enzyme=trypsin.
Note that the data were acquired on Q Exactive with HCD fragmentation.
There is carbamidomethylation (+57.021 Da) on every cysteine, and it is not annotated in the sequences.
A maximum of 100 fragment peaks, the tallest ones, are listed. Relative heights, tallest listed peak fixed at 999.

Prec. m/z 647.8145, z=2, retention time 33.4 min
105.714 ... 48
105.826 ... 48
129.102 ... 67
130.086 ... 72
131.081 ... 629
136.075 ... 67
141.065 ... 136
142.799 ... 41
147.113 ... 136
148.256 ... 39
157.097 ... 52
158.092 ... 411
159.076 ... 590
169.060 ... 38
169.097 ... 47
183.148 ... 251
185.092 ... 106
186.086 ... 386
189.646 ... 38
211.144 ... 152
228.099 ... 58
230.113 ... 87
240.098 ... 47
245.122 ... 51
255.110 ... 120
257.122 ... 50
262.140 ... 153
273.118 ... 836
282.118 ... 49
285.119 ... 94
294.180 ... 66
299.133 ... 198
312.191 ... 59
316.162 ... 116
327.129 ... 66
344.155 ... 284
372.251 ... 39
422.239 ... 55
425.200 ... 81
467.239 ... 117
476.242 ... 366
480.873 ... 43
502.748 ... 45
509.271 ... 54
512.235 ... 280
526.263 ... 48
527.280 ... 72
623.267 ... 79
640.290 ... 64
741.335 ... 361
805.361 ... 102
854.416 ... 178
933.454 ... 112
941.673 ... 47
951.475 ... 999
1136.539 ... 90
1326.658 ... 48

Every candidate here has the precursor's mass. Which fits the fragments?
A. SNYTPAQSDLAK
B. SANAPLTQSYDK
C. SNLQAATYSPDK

Choice B (SANAPLTQSYDK). Series b and y, matched ions: 1 for A, 13 for B and 2 for C.

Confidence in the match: 99%
Assignments:
y8	951.475
b3	273.118
a2	131.081
b2	159.076
internal-AN-CO	158.092
internal-AN	186.086
y8++	476.242
y6	741.335
b4	344.155
y4	512.235
internal-PL-CO	183.148
y7	854.416
y2	262.140
internal-PL	211.144
b2-H2O	141.065
y1	147.113
b3-H2O	255.110
y8-H2O++	467.239
a4	316.162
y8-H2O	933.454
y10	1136.539
internal-TQ	230.113
y3	425.200
y5-NH3	623.267
y1-NH3	130.086
internal-PLTQS	527.280
y1-H2O	129.102
immonium Y	136.075
internal-PLT-H2O	294.180
b4-NH3	327.129
y5	640.290
internal-PLT	312.191
a3	245.122
internal-ANA	257.122
internal-AP	169.097
y9-H2O++	502.748